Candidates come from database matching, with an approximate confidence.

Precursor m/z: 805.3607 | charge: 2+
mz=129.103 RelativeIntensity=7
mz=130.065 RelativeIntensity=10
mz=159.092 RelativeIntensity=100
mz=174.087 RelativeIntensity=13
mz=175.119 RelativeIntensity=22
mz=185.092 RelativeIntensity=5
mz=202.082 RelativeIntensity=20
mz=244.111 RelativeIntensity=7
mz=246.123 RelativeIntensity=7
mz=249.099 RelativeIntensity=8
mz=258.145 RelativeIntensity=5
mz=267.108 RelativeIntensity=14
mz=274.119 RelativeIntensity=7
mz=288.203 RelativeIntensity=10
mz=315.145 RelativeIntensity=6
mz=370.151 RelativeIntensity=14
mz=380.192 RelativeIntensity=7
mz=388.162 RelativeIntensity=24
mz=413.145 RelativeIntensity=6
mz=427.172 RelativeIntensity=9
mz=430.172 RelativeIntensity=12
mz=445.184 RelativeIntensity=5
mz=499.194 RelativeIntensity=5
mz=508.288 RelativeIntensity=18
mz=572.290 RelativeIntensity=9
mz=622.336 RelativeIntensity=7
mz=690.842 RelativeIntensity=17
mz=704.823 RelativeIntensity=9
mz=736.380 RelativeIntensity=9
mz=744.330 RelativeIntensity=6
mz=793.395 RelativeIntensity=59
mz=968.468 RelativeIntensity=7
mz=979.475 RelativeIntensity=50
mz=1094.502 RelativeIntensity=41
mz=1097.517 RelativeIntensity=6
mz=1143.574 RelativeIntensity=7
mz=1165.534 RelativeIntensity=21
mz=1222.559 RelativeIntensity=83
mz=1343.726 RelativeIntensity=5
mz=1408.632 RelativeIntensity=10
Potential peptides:
- NSWGADWGNNGYIR: 99%
Mods: none | Monoisotopic mass: 1608.7070 Da | Mass error: -0.1 ppm | Bonds covered: 11 of 13 | Protein match: Uncharacterized protein (PSYICH_LOCUS11707, A0A9P0GID7) | Protein positions: 287-300 | Organism: Psylliodes chrysocephalus | Measured neutral mass: 1608.707 Da
Peak annotations:
159.092 → immonium W
1222.559 → y11
793.395 → y7
979.475 → y8
1094.502 → y9
388.162 → b3
175.119 → y1
1165.534 → y10
202.082 → b2
508.288 → y4
370.151 → b3-H2O
174.087 → a2
430.172 → int WGAD
288.203 → y2
1408.632 → y12
736.380 → y6
427.172 → b4-H2O
704.823 → y12(2+)
246.123 → int SW-CO
622.336 → y5
274.119 → int SW
315.145 → int WGA
445.184 → b4
499.194 → b5-NH3

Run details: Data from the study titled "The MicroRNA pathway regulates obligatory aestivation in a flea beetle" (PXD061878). The sample material stems from Psylliodes chrysocephalus. Sample conditions: material: whole body, adult females (pool of 4). Protease used: trypsin. Instrument = Q Exactive; fragmentation = HCD.